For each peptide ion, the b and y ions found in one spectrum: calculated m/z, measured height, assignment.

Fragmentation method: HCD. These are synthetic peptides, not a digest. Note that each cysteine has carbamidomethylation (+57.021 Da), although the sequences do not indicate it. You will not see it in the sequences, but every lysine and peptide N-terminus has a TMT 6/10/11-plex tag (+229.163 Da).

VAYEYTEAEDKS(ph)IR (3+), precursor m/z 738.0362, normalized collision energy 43
175.119 100 y1+
288.203 36 y2+
329.239 75 b1+
400.276 76 b2+
563.339 51 b3+
692.382 93 b4+
855.445 24 b5+
956.493 13 b6+
1085.535 9 b7+
1400.642 3 b10+

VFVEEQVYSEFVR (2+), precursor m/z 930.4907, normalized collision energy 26
175.119 38 y1+
274.187 4 y2+
329.239 100 b1+
421.256 26 y3+
476.307 44 b2+
550.298 4 y4+
575.375 38 b3+
637.330 11 y5+
704.418 32 b4+
800.394 17 y6+
833.461 25 b5+
899.462 18 y7+
961.519 22 b6+
1027.521 24 y8+
1060.588 27 b7+
1156.563 23 y9+
1223.651 12 b8+
1285.606 32 y10+
1384.674 22 y11+
1439.726 10 b10+
1531.743 50 y12+
1586.794 5 b11+
1685.862 6 b12+

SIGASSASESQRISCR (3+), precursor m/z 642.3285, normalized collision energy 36
175.119 85 y1+
317.202 49 b1+
346.187 5 y5++
410.216 10 y6++
422.182 46 y3+
430.286 26 b2+
453.732 100 y7++
487.308 34 b3+
518.254 12 y8++
535.266 46 y4+
558.345 49 b4+
561.770 6 y9++
597.288 6 y10++
640.804 9 y11++
645.377 47 b5+
684.320 15 y12++
695.860 27 b12++
719.839 14 y13++
732.409 53 b6+
748.350 71 y14++
752.402 7 b13++
795.918 30 b14++
803.446 45 b7+
804.892 50 y15++
875.933 67 b15++
906.457 9 y7+
1019.521 46 b9+

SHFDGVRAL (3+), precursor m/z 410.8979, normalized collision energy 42
132.102 4 y1+
203.139 3 y2+
227.634 9 b2++
301.168 1 b3++
317.202 100 b1+
358.682 10 b4++
359.240 8 y3+
387.193 10 b5++
454.261 53 b2+
458.309 4 y4+
515.330 61 y5+
630.357 22 y6+
716.357 2 b4+
773.378 2 b5+
777.425 5 y7+

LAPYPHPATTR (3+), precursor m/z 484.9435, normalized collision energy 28
175.119 3 y1+
273.156 9 y5++
341.685 1 y6++
343.254 1 b1+
377.214 1 y3+
390.212 9 y7++
414.291 21 b2+
448.251 4 y4+
454.763 24 b6++
511.344 3 b3+
545.304 100 y5+
674.407 63 b4+
682.363 9 y6+
779.416 6 y7+
908.519 3 b6+

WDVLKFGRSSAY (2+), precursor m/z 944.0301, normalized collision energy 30
182.081 3 y1+
416.250 31 b1+
531.276 100 b2+
572.819 4 y8++
583.283 5 y5+
624.381 6 b6++
629.361 6 y9++
630.345 23 b3+
640.305 13 y6+
678.896 98 y10++
730.943 37 b8++
736.409 17 y11++
743.429 18 b4+
774.459 12 b9++
787.373 24 y7+
817.975 28 b10++
1100.687 11 b5+
1144.631 13 y8+
1247.755 3 b6+
1257.715 12 y9+
1304.777 3 b7+
1356.784 33 y10+
1471.811 10 y11+

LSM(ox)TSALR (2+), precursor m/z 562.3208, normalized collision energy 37
175.119 100 y1+
288.203 4 y2+
343.254 31 b1+
359.240 6 y3+
430.286 11 b2+
446.272 38 y4+
547.320 14 y5+
577.322 4 b3+
678.369 4 b4+
694.355 1 y6+
765.401 8 b5+
781.387 6 y7+
836.439 18 b6+
949.523 5 b7+

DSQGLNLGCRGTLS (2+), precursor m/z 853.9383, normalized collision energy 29
345.197 100 b1+
560.288 17 b3+
617.309 17 b4+
665.840 33 b10++
730.393 17 b5+
744.875 33 b12++
801.417 100 b13++
844.436 67 b6+
957.520 17 b7+
1147.589 17 y11+
1362.679 33 y13+

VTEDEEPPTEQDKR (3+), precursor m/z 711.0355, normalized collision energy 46
175.119 55 y1+
266.692 61 y2++
324.206 6 y3++
329.239 39 b1+
388.235 11 y4++
430.286 21 b2+
452.756 11 y5++
532.377 52 y2+
551.806 16 y7++
559.329 21 b3+
600.333 24 y8++
647.404 7 y3+
674.356 100 b4+
803.398 47 b5+
932.441 26 b6+
1005.553 6 y6+
1102.605 17 y7+
1199.658 17 y8+

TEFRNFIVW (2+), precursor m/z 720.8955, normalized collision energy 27
205.097 8 y1+
304.166 10 y2+
331.218 2 b1+
382.219 2 b4++
439.240 3 b5++
460.260 8 b2+
512.774 5 b6++
569.316 35 b7++
607.329 1 b3+
618.851 100 b8++
763.430 2 b4+
981.531 15 y7+
1024.541 2 b6+
1137.625 14 b7+
1236.694 12 b8+

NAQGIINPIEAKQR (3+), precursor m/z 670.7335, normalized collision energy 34
175.119 41 y1+
303.178 10 y2+
330.721 3 y3++
344.213 46 b1+
366.240 79 y4++
415.250 31 b2+
430.761 10 y5++
535.830 100 y7++
543.309 33 b3+
592.851 51 y8++
600.330 90 b4+
649.393 38 y9++
660.435 5 y3+
705.935 5 y10++
713.414 97 b5+
731.473 15 y4+
734.446 21 y11++
798.475 15 y12++
826.498 31 b6+
833.994 21 y13++
854.512 8 b12++
860.515 23 y5+
918.541 23 b13++
940.541 41 b7+
973.599 8 y6+
1070.652 36 y7+
1184.695 15 y8+
1279.721 3 b10+
1297.779 3 y9+